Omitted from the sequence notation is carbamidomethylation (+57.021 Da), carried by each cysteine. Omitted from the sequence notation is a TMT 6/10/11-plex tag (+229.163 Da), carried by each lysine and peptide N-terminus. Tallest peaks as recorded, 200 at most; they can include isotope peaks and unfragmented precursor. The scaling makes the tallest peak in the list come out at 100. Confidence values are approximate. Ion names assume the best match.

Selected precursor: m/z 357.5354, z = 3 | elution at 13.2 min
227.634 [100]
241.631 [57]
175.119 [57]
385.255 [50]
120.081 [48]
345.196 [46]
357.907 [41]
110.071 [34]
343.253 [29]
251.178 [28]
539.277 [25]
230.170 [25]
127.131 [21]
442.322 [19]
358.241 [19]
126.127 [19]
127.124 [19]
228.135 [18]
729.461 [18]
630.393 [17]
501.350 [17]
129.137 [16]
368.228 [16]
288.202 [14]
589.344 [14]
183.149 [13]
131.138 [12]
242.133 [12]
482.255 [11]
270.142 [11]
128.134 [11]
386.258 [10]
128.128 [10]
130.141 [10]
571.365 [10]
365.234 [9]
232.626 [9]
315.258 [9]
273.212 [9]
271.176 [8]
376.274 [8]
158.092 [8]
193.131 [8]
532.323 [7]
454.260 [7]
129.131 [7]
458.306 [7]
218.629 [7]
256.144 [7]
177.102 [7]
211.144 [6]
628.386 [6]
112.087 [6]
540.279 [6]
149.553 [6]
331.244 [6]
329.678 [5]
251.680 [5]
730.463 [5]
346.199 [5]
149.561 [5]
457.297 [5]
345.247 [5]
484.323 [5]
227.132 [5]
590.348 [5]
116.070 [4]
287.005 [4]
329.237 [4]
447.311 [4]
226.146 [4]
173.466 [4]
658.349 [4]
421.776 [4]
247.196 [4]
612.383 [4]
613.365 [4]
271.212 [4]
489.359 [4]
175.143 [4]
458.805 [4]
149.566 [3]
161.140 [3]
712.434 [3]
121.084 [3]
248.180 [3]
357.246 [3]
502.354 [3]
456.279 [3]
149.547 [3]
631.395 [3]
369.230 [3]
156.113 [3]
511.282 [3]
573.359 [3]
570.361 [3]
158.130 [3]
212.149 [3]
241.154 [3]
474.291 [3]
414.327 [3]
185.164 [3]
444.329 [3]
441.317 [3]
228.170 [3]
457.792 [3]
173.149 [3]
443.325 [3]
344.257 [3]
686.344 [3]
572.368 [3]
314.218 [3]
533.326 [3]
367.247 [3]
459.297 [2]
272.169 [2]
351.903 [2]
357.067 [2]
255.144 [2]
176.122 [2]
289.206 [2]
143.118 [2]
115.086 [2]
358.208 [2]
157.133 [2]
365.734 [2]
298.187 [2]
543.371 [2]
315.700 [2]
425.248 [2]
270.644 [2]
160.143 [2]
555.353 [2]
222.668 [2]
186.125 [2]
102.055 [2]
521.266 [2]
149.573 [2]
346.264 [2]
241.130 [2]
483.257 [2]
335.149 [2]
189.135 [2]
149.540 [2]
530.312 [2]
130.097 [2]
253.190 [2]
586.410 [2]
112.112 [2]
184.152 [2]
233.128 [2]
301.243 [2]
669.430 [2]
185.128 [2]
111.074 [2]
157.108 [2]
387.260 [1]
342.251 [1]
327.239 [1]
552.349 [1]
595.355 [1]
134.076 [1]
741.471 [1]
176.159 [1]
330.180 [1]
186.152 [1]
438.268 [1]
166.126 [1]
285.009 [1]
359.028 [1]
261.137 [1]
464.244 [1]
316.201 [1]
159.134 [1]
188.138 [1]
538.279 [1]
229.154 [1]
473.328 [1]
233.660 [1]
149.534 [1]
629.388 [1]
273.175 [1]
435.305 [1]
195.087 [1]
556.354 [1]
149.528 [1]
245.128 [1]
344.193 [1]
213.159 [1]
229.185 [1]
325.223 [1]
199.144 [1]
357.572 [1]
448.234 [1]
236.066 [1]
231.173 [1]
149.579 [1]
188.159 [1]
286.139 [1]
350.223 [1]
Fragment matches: 175.119 y1, 288.202 y2, 385.255 y3, 193.131 y3++, 532.323 y4, 589.344 y5, 345.196 b1, 482.255 b2, 241.631 b2++, 539.277 b3, 270.142 b3++, 686.344 b4, 157.108 y1-H2O, 158.092 y1-NH3, 271.176 y2-NH3, 367.247 y3-H2O, 368.228 y3-NH3, 464.244 b2-H2O, 232.626 b2-H2O++, 521.266 b3-H2O, 261.137 b3-H2O++, 454.260 a2, 511.282 a3, 658.349 a4, 183.149 int. PL-CO, 195.087 int. HG, 211.144 int. PL, 245.128 int. FP, 110.071 H immonium, 112.087 R-NH3 immonium, 120.081 F immonium, 230.170 intact tag, 126.127 reporter, 127.124 reporter, 127.131 reporter, 128.128 reporter, 128.134 reporter, 129.131 reporter, 129.137 reporter, 130.141 reporter, 131.138 reporter, 111.074 H immonium 13C, 121.084 F immonium 13C, 176.122 y1 13C, 184.152 int. PL-CO 13C, 231.173 intact tag 13C, 233.128 b2-H2O++ 13C, 242.133 b2++ 13C, 270.644 b3++ 13C, 289.206 y2 13C, 346.199 b1 13C, 369.230 y3-NH3 13C, 386.258 y3 13C, 387.260 y3 13C2, 483.257 b2 13C, 533.326 y4 13C, 540.279 b3 13C, 590.348 y5 13C
Likeliest peptide: DHGFPLR
Confidence: 99%
Close rivals: none
Chemical formula: C46[13C]4H76N13[15N]O12
Backbone bonds with an ion: 6 of 6
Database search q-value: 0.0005
Protein's organism: Chaetomium thermophilum
Order not shown by the fragments: none

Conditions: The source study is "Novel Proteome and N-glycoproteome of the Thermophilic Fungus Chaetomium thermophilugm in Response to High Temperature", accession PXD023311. Source species: Thermochaetoides thermophila. Sample details: strain: CGMCC 3.17990; material: mycelium; medium: CCM medium; time: 3 days growth; temperature: 30, 50 and 55 °C mixed in one TMT set; fraction: 5. The enzyme used for digestion was trypsin. Instrument and fragmentation method: Q Exactive Plus, HCD.